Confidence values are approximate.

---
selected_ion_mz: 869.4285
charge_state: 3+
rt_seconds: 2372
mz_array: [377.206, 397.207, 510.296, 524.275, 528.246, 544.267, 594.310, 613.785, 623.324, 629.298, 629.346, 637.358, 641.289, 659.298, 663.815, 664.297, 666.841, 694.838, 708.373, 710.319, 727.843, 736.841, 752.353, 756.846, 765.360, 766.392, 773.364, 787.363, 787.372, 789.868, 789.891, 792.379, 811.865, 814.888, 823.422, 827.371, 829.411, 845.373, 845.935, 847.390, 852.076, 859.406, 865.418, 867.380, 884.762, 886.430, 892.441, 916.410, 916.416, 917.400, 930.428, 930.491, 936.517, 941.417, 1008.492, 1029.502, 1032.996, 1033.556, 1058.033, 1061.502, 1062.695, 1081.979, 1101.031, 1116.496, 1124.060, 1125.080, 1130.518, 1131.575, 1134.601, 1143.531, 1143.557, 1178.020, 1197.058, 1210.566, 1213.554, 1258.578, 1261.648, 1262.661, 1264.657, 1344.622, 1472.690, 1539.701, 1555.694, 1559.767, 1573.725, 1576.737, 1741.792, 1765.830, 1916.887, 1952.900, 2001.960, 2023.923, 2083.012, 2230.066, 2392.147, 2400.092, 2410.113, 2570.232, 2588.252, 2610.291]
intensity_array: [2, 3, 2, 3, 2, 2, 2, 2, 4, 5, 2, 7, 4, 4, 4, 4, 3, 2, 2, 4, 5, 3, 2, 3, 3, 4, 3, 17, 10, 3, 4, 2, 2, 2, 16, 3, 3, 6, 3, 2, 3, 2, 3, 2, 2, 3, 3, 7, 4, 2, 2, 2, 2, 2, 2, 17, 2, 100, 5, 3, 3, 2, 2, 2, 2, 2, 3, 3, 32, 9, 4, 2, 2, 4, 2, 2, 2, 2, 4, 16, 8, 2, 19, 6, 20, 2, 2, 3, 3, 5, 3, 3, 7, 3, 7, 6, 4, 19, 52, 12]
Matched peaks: 377.206 -> y3, 524.275 -> y4, 637.358 -> y5, 766.392 -> y6, 823.422 -> y7, 936.517 -> y8, 1033.556 -> y9, 1134.601 -> y10, 1262.661 -> y11, 845.935 -> y15(2+), 544.267 -> b6, 659.298 -> b7, 845.373 -> b8, 916.416 -> b9, 1029.502 -> b10, 1143.531 -> b11, 629.298 -> b12(2+), 1344.622 -> b13, 1472.690 -> b14, 736.841 -> b14(2+), 1573.725 -> b15, 787.363 -> b15(2+), 892.441 -> b17(2+), 2083.012 -> b20, 2230.066 -> b21, 623.324 -> y11-NH3(2+), 666.841 -> y12-NH3(2+), 1559.767 -> y14-H2O, 641.289 -> b7-H2O, 827.371 -> b8-H2O, 663.815 -> b13-H2O(2+), 664.297 -> b13-NH3(2+), 727.843 -> b14-H2O(2+), 1555.694 -> b15-H2O, 1765.830 -> b17-H2O, 1952.900 -> b19-NH3, 1032.996 -> b20-H2O(2+), 397.207 -> int(PLGE), 510.296 -> int(PLGEI)
Possible peptides:
* AKESGADWAINNSQTPLGEIFTEK (prob. 99%)
Formula: C114H176N30O40 | Calculated mass: 2605.2660 Da | Precursor mass error: -0.9 ppm | Matched intensity: 59% | Backbone bonds with an ion: 16 of 23 | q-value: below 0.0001 | Protein's organism: Escherichia coli | Precursor neutral mass: 2605.264 Da | Order not fixed by the main ion series: A1-A6, T22-K24

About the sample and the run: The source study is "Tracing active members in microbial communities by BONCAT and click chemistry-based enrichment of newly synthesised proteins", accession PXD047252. Organisms in this study: Saccharomyces cerevisiae and Escherichia coli str. K-12 substr. W3110. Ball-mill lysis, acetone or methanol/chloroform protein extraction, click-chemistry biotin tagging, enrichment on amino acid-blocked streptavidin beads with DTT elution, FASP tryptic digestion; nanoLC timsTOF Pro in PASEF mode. Recorded for this sample: extract: newly synthesised protein eluate (amino acid-blocked streptavidin beads). Digested with trypsin. The experiment used Bruker Daltonics timsTOF series as its mass spectrometer.